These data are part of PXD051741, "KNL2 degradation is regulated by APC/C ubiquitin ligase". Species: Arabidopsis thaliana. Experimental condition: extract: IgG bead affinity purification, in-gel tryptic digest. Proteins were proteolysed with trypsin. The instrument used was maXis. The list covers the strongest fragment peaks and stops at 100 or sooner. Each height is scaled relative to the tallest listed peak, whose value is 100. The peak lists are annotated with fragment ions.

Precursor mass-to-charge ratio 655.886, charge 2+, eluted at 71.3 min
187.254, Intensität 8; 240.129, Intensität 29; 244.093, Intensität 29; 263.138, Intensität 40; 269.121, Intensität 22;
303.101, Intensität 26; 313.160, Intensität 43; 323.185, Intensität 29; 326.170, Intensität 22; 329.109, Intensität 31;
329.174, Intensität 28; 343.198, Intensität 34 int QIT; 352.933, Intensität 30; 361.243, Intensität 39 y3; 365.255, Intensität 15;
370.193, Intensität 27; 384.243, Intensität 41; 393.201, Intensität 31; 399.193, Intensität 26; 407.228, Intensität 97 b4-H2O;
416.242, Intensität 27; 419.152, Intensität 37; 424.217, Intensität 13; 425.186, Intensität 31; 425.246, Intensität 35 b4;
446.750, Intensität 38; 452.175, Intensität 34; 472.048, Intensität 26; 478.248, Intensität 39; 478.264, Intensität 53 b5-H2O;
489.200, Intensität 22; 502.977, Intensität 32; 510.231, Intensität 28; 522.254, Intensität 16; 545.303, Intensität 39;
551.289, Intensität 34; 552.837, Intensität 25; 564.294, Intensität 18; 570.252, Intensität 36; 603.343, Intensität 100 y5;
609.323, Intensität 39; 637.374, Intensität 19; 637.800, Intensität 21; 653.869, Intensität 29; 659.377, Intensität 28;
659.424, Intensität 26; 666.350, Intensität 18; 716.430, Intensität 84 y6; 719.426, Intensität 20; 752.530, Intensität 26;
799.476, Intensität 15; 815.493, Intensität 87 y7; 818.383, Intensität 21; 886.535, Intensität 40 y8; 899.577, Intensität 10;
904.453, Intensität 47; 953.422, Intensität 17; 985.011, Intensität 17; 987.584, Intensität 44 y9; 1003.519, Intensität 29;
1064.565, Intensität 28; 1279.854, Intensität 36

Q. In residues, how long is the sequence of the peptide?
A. 12 amino acid residues.

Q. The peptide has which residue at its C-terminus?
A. Lysine, symbol K.

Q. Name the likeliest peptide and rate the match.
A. [Gln->pyro-Glu]-QVITAVLNQITK (prob. 99%)

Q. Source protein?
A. DNA-directed RNA polymerase I subunit 1 (NRPA1, Q9SVY0), residues 719 to 730; number of other genes with the same peptide: 3.

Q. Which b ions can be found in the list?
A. b4.